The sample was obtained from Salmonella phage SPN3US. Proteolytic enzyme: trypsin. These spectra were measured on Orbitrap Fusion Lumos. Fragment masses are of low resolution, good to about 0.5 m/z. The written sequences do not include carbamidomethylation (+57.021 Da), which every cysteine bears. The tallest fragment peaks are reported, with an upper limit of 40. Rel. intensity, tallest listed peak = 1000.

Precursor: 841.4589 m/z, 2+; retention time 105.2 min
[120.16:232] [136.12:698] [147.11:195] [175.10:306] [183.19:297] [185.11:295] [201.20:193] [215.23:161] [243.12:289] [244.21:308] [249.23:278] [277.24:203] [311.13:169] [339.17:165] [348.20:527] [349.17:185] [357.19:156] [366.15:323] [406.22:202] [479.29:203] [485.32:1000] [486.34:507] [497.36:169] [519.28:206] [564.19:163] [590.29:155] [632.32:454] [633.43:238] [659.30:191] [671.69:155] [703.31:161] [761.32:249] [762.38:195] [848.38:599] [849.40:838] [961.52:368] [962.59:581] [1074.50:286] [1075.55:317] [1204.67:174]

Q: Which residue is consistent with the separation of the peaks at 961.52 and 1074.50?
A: The observed gap, 112.98, agrees with the residue mass of leucine or isoleucine (L/I), 113.08.

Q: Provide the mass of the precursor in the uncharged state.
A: With 1.00728 as the proton mass, (m/z − 1.00728) × 2 = 1680.903 Da.

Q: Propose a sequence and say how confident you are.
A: TTYLELLSEFPGALK (confident, 99%)

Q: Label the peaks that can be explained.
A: F immonium 120.16; Y immonium 136.12; y1 147.11; a2 175.10; b2-H2O 185.11; y2-NH3 243.12; b3-H2O 348.20; b3 366.15; b4 479.29; y5 485.32; b5-H2O 590.29; y6 632.32; y6 isotope 633.43; y12++ 659.30; b6-H2O 703.31; y7 761.32; y8 848.38; y9 961.52; y10 1074.50